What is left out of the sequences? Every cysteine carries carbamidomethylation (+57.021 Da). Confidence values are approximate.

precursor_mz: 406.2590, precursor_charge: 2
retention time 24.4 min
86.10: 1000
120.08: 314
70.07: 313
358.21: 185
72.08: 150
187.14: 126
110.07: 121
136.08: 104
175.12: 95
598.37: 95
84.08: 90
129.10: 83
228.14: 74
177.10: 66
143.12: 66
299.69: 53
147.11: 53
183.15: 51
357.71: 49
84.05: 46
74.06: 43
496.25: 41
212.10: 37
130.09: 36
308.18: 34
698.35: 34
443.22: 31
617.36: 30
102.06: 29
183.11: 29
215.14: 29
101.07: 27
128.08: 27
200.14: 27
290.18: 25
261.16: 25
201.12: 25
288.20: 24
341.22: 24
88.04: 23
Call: NLLLPNK
Probability correct: 60%
Next best: NLLLGPGK - 35%
Fragment ions under the best match: 70.07 is imm P | 84.08 is imm K-NH3 | 86.10 is imm L/I | 129.10 is y1-H2O | 130.09 is y1-NH3 | 147.11 is y1 | 200.14 is a2 | 212.10 is internal-PN | 228.14 is b2 | 261.16 is y2 | 341.22 is b3 | 358.21 is y3

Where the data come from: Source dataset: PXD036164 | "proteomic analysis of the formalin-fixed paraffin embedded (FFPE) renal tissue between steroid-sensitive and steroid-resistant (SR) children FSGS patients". The sample material stems from Homo sapiens. Experimental condition: material: kidney biopsy, formalin-fixed paraffin-embedded; clinical group: focal segmental glomerulosclerosis (children). The proteins had been digested by trypsin. Acquired on Q Exactive HF with HCD.